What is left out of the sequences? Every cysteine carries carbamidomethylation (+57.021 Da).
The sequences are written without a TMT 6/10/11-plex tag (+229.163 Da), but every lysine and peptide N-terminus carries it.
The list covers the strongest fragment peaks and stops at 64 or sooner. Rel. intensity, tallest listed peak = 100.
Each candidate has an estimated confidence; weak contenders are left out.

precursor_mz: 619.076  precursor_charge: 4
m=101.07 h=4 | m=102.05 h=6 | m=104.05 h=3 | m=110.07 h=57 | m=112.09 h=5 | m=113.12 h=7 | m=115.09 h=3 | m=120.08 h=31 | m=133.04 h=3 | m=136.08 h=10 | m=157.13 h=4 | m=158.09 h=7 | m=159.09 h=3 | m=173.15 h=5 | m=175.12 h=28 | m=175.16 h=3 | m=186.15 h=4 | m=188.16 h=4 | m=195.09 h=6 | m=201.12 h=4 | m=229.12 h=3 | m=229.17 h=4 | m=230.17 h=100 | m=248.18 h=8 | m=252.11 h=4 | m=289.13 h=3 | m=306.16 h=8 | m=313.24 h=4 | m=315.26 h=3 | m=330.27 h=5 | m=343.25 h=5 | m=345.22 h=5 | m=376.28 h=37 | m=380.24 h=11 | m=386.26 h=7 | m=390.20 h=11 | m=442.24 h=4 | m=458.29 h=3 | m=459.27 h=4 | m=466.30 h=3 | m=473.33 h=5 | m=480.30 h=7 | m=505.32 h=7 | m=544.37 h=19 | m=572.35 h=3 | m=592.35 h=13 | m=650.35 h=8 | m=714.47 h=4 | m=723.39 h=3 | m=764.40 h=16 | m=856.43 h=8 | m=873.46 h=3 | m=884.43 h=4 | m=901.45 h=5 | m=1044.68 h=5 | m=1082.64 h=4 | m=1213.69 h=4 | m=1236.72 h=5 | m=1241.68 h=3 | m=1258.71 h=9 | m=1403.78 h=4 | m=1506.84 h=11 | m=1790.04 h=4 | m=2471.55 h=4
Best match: CLFNHKFEESMSEK (secure)
Modifications: only the fixed ones; Elemental formula: C101[13C]12H176N23[15N]3O31S2; Calculated monoisotopic mass: 2472.2750 Da; Bonds covered: 9 of 13; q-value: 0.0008; From protein: Golgi apparatus protein 1 (GLG1, Q92896); Position in protein: 337-350; Organism: Homo sapiens; Neutral mass: 2472.275 Da; Order not fixed by the main ion series: L2-F3, F7-S10
Ion assignments:
m=101.07 h=4 "n/a" | m=102.05 h=6 "E immonium" | m=104.05 h=3 "M immonium" | m=110.07 h=57 "H immonium" | m=112.09 h=5 "n/a" | m=113.12 h=7 "n/a" | m=115.09 h=3 "n/a" | m=120.08 h=31 "F immonium" | m=133.04 h=3 "C(cam) immonium" | m=136.08 h=10 "n/a" | m=157.13 h=4 "n/a" | m=158.09 h=7 "n/a" | m=159.09 h=3 "n/a" | m=173.15 h=5 "n/a" | m=175.12 h=28 "n/a" | m=175.16 h=3 "n/a" | m=186.15 h=4 "n/a" | m=188.16 h=4 "n/a" | m=195.09 h=6 "n/a" | m=201.12 h=4 "n/a" | m=229.12 h=3 "n/a" | m=229.17 h=4 "n/a" | m=230.17 h=100 "tag ion" | m=248.18 h=8 "n/a" | m=252.11 h=4 "n/a" | m=289.13 h=3 "n/a" | m=306.16 h=8 "n/a" | m=313.24 h=4 "n/a" | m=315.26 h=3 "n/a" | m=330.27 h=5 "n/a" | m=343.25 h=5 "n/a" | m=345.22 h=5 "n/a" | m=376.28 h=37 "y1" | m=380.24 h=11 "n/a" | m=386.26 h=7 "n/a" | m=390.20 h=11 "b1" | m=442.24 h=4 "n/a" | m=458.29 h=3 "n/a" | m=459.27 h=4 "n/a" | m=466.30 h=3 "n/a" | m=473.33 h=5 "n/a" | m=480.30 h=7 "n/a" | m=505.32 h=7 "y2" | m=544.37 h=19 "n/a" | m=572.35 h=3 "n/a" | m=592.35 h=13 "y3" | m=650.35 h=8 "b3" | m=714.47 h=4 "n/a" | m=723.39 h=3 "y4" | m=764.40 h=16 "b4" | m=856.43 h=8 "n/a" | m=873.46 h=3 "a5" | m=884.43 h=4 "b5-NH3" | m=901.45 h=5 "b5" | m=1044.68 h=5 "n/a" | m=1082.64 h=4 "n/a" | m=1213.69 h=4 "n/a" | m=1236.72 h=5 "n/a" | m=1241.68 h=3 "b6-NH3" | m=1258.71 h=9 "b6" | m=1403.78 h=4 "n/a" | m=1506.84 h=11 "n/a" | m=1790.04 h=4 "n/a" | m=2471.55 h=4 "n/a"

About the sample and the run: The specimen is from Homo sapiens. Sample conditions: material: esophageal biopsy; multiplexed: Barrett's esophagus, paired adjacent normal and non-Barrett's control biopsies. The proteins had been digested by trypsin. Analysis was carried out on Q Exactive HF-X. Fragments with a clear isotope pattern were recalculated as singly charged ions.